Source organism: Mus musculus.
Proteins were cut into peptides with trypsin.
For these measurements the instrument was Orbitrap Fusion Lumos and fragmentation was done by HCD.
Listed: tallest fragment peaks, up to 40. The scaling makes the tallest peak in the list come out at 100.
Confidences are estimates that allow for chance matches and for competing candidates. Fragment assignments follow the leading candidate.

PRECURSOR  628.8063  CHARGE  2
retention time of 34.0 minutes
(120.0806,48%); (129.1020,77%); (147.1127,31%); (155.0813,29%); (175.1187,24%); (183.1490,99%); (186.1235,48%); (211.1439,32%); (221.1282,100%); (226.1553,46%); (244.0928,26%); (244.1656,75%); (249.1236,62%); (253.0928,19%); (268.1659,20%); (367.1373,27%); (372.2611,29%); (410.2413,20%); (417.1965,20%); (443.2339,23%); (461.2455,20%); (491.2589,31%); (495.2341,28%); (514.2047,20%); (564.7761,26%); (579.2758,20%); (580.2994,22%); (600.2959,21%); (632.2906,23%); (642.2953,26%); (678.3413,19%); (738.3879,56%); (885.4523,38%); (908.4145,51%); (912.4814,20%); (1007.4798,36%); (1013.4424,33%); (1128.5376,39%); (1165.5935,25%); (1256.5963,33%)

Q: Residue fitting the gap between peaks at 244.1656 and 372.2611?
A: Observed difference: 128.0955. Matching residue: lysine (K). Residue mass: 128.0950.

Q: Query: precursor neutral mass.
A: It comes to 1255.598 Da, via (m/z − 1.00728) × 2.

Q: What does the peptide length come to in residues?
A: The peptide has 13 residues.

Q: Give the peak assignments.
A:
129.10  y1-H2O
244.17  y2
738.39  y7
120.08  F immonium
226.16  y2-H2O
1128.54  y11
885.45  y8
1013.44  b11
1256.60  p
147.11  y1
372.26  y3
367.14  GGHD internal
244.09  GGE internal
564.78  y11++
443.23  y8++
600.30  y12++

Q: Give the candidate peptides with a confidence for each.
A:
* GAGGEFGGHDKPK, confident, 99%

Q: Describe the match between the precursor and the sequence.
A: Against the calculated m/z of 628.8046, the error is +2.8 ppm.